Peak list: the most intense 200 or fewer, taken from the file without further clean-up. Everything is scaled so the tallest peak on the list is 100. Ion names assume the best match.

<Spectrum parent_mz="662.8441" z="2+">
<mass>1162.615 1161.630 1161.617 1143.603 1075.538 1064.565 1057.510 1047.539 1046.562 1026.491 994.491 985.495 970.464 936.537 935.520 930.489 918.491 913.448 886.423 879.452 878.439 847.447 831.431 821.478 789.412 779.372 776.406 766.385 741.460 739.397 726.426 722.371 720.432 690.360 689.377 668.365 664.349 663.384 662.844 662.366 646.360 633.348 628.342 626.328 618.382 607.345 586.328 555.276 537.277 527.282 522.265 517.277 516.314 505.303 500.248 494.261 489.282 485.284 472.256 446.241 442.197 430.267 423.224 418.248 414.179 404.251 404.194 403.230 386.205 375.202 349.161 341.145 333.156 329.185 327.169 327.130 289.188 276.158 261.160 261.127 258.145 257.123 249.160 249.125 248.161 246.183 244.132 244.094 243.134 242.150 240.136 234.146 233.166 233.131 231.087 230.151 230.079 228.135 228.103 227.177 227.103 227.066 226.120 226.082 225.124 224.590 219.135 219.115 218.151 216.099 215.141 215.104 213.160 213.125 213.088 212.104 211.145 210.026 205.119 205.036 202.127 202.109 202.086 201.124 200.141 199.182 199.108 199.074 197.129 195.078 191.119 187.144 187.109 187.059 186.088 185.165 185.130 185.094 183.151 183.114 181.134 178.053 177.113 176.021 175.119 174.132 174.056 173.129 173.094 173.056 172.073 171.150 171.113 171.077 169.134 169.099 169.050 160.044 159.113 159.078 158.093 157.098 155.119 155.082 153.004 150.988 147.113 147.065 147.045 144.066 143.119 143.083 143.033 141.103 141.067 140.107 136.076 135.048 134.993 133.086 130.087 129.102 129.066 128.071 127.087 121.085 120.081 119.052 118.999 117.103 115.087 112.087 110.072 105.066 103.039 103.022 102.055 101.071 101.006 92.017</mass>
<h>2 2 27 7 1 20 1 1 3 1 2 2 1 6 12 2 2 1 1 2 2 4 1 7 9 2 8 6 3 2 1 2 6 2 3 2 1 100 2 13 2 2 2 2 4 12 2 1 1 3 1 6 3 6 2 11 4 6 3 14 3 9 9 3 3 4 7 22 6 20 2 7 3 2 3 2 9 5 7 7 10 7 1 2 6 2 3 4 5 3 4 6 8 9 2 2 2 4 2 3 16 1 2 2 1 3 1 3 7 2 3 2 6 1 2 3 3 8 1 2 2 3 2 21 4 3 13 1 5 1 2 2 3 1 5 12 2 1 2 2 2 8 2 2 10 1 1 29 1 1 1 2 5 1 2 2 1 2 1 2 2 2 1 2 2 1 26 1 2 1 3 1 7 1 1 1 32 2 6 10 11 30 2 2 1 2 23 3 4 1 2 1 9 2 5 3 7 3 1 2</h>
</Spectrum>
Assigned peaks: 102.055 (immonium E); 120.081 (immonium F); 121.085 (immonium F 13C); 129.102 (y1-H2O+); 130.087 (y1-NH3+); 136.076 (immonium Y); 147.113 (y1+); 233.131 (a2+); 258.145 (y2-H2O+); 261.127 (b2+); 276.158 (y2+); 329.185 (internal NTL); 341.145 (internal PEN); 423.224 (y3+); 442.197 (internal PENT); 494.261 (y4+); 555.276 (internal PENTL); 607.345 (y5+); 662.844 (precursor++); 668.365 (internal PENTLL); 720.432 (y6+); 821.478 (y7+); 831.431 (b7+); 918.491 (y8-NH3+); 935.520 (y8+); 1046.562 (y9-H2O+); 1047.539 (y9-NH3+); 1064.565 (y9+); 1143.603 (y10-H2O+); 1161.617 (y10+); 1162.615 (y10+ 13C)
Assignment: YPENTLLAFEK (prob. 99%)
Calculated monoisotopic mass: 1323.6711 Da
Mass error: +1.9 ppm
Explained intensity: 29%
Backbone bonds with an ion: 10 of 10
From protein: Phosphatidylglycerol phospholipase C (PGC1, Q08959)
Protein's organism: Saccharomyces cerevisiae
Observed mass: 1323.674 Da
Order not shown by the fragments: none

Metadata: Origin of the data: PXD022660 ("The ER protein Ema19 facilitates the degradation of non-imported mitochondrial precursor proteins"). Species listed for the study: Chlamydomonas reinhardtii and Saccharomyces cerevisiae. Sample conditions: material: cell lysate; medium: full medium with 2% glucose; extract: GFP-Trap co-immunoprecipitation, on-bead tryptic digest. Protease for the digest: trypsin. Data were collected on Q Exactive HF. The software merged each recognised isotope cluster into one peak at charge 1.